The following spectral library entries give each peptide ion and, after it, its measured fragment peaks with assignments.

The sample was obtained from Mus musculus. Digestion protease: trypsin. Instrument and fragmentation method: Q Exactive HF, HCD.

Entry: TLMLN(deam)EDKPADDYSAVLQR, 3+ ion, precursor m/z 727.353
155.118 : 100, 157.133 : 92,
158.092 : 77 = y1-17, 159.077 : 68,
159.113 : 195, 169.133 : 136,
171.112 : 91, 173.093 : 79,
173.128 : 90, 175.119 : 250 = y1,
181.097 : 116, 183.112 : 83,
183.149 : 87, 185.092 : 110,
185.165 : 83, 187.108 : 145,
187.144 : 988 = a2, 191.117 : 125,
197.128 : 97 = b2-18, 200.139 : 73,
201.087 : 96, 201.123 : 194,
203.102 : 189, 211.568 : 124,
215.139 : 564 = b2, 216.098 : 86,
217.136 : 195, 226.082 : 92,
226.118 : 168, 228.134 : 77,
229.118 : 68, 231.097 : 103,
244.092 : 159, 244.128 : 93,
258.108 : 78, 260.196 : 161,
288.204 : 90, 293.112 : 69,
299.135 : 68, 300.157 : 92,
300.192 : 133, 303.965 : 70,
307.143 : 126, 346.178 : 164 = b3,
416.261 : 105 = y3, 531.286 : 97,
537.303 : 86, 584.294 : 69,
586.366 : 117 = y5, 589.315 : 69,
620.296 : 95, 648.329 : 71,
672.404 : 187, 673.404 : 319 = y6,
691.342 : 80, 696.905 : 79,
703.365 : 82, 710.392 : 87,
743.335 : 112, 773.452 : 181,
795.383 : 73 = y14-17^2, 832.398 : 69,
833.401 : 93, 836.458 : 188 = y7,
861.406 : 220 = y15^2, 868.440 : 76,
877.410 : 231, 878.414 : 258,
882.450 : 68, 903.432 : 68,
904.449 : 115, 908.456 : 85,
913.450 : 149, 914.431 : 91,
917.473 : 80, 917.945 : 170 = y16^2,
918.459 : 129, 934.490 : 110,
943.557 : 91, 951.488 : 144 = y8,
959.485 : 68, 974.475 : 70,
974.953 : 69 = y17-17^2, 975.478 : 79,
983.469 : 170 = y17^2, 990.485 : 137,
991.485 : 162, 1000.486 : 96,
1005.513 : 72, 1006.502 : 122,
1042.478 : 146, 1066.513 : 116 = y9,
1120.528 : 72 = y10-17, 1133.563 : 73,
1137.539 : 91 = y10, 1143.523 : 87,
1216.574 : 68, 1217.599 : 124,
1218.633 : 95, 1234.604 : 1000 = y11
Confidence in the match: 0.95